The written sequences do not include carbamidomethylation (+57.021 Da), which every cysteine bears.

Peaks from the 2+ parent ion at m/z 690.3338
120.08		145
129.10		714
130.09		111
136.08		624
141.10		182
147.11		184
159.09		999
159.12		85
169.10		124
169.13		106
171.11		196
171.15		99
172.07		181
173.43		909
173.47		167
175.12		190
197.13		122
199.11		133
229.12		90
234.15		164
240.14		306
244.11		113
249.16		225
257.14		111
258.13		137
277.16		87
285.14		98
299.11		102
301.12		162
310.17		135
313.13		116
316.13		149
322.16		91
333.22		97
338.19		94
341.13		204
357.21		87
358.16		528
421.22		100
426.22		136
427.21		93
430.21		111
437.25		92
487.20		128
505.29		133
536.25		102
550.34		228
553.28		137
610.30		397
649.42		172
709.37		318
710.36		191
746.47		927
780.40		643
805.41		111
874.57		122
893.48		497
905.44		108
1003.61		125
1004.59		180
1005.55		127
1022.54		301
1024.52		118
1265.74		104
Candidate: NGWEIAVGNEYK
Est. probability: 99%
Other candidates: none found
Modified residues: none
Chemical formula: C62H90N16O20
Bond coverage: 9 of 11
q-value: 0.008
Protein match: Outer membrane protein transport protein, Ompp1/FadL/TodX family (HMPREF0397_0080, D5RA45)
Location: 380-391
Measured neutral mass: 1378.653 Da
Stretches of unproven order: N1-G2, N9-E10
Fragment assignments:
147.11 → y1
310.17 → y2
553.28 → y4
610.30 → y5
709.37 → y6
780.40 → y7
893.48 → y8
1022.54 → y9
172.07 → b2
358.16 → b3
487.20 → b4
129.10 → y1-H2O
130.09 → y1-NH3
421.22 → y3-H2O
341.13 → b3-NH3
301.12 → GNE internal
136.08 → Imm-Y
159.09 → Imm-W

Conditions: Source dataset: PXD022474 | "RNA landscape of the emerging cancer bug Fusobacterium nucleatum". Organism(s): Fusobacterium nucleatum subsp. nucleatum ATCC 23726. Recorded for this sample: strain: ATCC 23726. The digest was prepared with trypsin. Instrument used: Orbitrap Fusion. Fragmentation used: HCD.